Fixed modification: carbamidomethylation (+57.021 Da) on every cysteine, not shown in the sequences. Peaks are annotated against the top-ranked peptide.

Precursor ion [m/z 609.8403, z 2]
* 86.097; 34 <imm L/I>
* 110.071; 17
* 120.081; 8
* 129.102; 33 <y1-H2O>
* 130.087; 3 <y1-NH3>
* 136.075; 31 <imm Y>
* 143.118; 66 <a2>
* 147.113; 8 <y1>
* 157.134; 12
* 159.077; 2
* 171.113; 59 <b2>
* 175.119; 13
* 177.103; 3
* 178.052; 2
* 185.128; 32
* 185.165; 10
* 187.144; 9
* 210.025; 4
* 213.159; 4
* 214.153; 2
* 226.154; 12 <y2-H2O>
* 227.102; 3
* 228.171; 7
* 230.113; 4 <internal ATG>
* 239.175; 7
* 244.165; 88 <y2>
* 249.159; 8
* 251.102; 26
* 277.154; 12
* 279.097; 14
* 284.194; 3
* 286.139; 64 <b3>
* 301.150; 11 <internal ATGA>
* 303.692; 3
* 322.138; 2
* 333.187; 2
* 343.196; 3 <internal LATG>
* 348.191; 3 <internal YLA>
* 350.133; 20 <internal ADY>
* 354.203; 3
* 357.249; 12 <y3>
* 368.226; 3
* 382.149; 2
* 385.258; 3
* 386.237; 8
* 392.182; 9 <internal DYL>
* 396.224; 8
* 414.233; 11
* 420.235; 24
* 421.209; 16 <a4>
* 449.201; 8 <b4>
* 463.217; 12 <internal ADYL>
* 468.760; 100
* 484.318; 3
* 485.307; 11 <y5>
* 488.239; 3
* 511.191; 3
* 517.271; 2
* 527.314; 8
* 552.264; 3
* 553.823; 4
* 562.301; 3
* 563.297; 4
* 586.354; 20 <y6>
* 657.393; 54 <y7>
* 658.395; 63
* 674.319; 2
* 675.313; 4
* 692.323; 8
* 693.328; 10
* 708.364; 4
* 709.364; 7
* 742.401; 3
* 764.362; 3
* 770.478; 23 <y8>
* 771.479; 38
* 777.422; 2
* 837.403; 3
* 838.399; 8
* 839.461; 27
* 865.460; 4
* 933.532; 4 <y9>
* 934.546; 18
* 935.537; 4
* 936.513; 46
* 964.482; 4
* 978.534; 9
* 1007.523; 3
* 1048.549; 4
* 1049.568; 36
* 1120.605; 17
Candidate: VADYLATGALPK, 0.99
Theoretical neutral mass: 1217.6656 Da; Backbone bonds with an ion: 9 of 11; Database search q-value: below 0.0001; Protein: Peptidase (RAM_31010, A0A9R0P1Y4); Residues: 469-480; Organism: Amycolatopsis mediterranei; Observed mass: 1217.666 Da

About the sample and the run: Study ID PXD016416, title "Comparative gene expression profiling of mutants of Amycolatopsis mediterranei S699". The sample analysed here came from Amycolatopsis mediterranei S699. Recorded for this sample: material: cells. Digestion: trypsin. Mass spectrometer used: Q Exactive.